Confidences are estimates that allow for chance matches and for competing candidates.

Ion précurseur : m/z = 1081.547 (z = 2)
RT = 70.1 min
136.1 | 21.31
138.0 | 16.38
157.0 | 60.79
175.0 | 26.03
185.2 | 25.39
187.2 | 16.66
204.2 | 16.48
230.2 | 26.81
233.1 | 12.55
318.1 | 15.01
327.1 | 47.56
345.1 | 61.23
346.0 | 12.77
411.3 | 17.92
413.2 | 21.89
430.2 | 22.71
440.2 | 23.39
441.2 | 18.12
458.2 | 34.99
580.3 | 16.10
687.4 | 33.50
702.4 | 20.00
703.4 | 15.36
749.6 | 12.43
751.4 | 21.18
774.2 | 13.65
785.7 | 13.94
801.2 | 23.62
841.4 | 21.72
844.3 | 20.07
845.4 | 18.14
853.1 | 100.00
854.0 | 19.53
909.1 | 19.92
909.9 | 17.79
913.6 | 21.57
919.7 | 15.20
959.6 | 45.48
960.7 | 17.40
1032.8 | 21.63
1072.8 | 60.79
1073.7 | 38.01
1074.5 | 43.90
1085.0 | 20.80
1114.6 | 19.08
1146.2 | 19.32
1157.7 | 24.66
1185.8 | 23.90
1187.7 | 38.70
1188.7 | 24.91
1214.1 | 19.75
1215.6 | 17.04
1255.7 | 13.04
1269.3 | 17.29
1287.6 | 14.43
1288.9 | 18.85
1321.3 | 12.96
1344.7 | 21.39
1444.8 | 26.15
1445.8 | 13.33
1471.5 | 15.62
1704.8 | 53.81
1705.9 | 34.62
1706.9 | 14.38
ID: QTDIPYGTVLDSAVYQHVR
Reliability: 0.99
PTMs: none
Matched intensity: 51%
Backbone bonds with an ion: 10 of 18
Source protein: Glutamate receptor ionotropic, delta-2 (Grid2, Q61625)
Protein positions: 674-692
Neutral mass: 2161.079 Da
Order not fixed by the main ion series: Q1-T2, P5-Y6, G7-V9, S12-V14, Y15-Q16, H17-V18
Fragment annotation: 136.1 is imm(Y), 157.0 is y1-H2O, 175.0 is y1, 230.2 is b2, 327.1 is b3-H2O, 345.1 is b3, 411.3 is y3, 430.2 is a4, 440.2 is b4-H2O, 458.2 is b4, 702.4 is y5, 853.1 is y15(2+), 959.6 is y8, 960.7 is y8 13C, 1072.8 is p-H2O(2+), 1074.5 is y9, 1187.7 is y10, 1188.7 is y10 13C, 1444.8 is y13, 1445.8 is y13 13C, 1704.8 is y15, 1705.9 is y15 13C

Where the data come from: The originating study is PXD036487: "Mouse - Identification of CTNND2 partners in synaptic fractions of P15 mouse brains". The sample was sourced from Mus musculus. Sample conditions: strain: Swiss; material: brain synaptic membrane fraction; time: postnatal day 15. Enzyme used for proteolysis: trypsin. Run on Orbitrap Fusion, fragmented with HCD. Fragment m/z values are accurate only to about 0.5.